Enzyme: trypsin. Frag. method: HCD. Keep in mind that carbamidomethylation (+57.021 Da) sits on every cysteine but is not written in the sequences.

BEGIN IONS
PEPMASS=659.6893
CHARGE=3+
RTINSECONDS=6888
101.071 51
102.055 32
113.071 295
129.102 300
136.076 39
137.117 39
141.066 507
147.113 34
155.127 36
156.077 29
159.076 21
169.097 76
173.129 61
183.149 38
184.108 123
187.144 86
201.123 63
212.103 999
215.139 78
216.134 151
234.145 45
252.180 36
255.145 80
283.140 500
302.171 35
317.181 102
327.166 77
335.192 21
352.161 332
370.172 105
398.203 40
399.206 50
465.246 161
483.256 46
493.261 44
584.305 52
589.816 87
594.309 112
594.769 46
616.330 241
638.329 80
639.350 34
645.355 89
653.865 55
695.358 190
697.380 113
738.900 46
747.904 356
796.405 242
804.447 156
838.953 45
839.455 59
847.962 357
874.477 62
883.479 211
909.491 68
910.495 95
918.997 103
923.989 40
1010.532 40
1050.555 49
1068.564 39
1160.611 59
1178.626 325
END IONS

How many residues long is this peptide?
It contains 20 residues.

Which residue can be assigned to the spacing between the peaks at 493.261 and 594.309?
Difference 101.048, in line with threonine (T) (residue mass 101.048).

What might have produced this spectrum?
(+43.01)-PAASITSKPATLTTTSATSK
How sure: almost certain, 99%
Not ruled out: none

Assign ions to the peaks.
[(147.11, "y1 +K"), (234.15, "y2 +S"), (335.19, "y3 +T"), (493.26, "y5 +SA"), (594.31, "y6 +T"), (695.36, "y7 +T"), (796.41, "y8 +T"), (909.49, "y9 +L"), (1010.53, "y10 +T"), (1178.63, "y12 +PA"), (589.82, "y12^2"), (653.87, "y13^2 +K"), (697.38, "y14^2 +S"), (747.90, "y15^2 +T"), (804.45, "y16^2 +I"), (847.96, "y17^2 +S"), (883.48, "y18^2 +A"), (919.00, "y19^2 +A"), (141.07, "b1 +(+43.01)-P"), (212.10, "b2 +A"), (283.14, "b3 +A"), (370.17, "b4 +S"), (483.26, "b5 +I"), (584.31, "b6 +T"), (1068.56, "b11"), (129.10, "y1-H2O"), (216.13, "y2-H2O"), (317.18, "y3-H2O"), (1160.61, "y12-H2O"), (645.36, "y13-NH3^2"), (738.90, "y15-H2O^2"), (838.95, "y17-H2O^2"), (839.46, "y17-NH3^2"), (874.48, "y18-H2O^2"), (352.16, "b4-H2O"), (465.25, "b5-H2O"), (1050.56, "b11-H2O"), (113.07, "a1"), (184.11, "a2"), (255.15, "a3"), (159.08, "int. AS"), (169.10, "int. PA"), (173.13, "int. SI-CO"), (187.14, "int. IT-CO"), (201.12, "int. SI"), (215.14, "int. IT"), (302.17, "int. SIT")]

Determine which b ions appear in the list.
b1, b2, b3, b4, b5, b6 and b11.

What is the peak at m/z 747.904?
The peak at m/z 747.904 is assigned to y15^2, which represents the last 15 residues (TSKPATLTTTSATSK), charge 2+.

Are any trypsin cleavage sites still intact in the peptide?
No missed cleavages.

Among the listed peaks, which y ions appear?
y1, y2, y3, y5, y6, y7, y8, y9, y10, y12, y13, y14, y15, y16, y17, y18 and y19.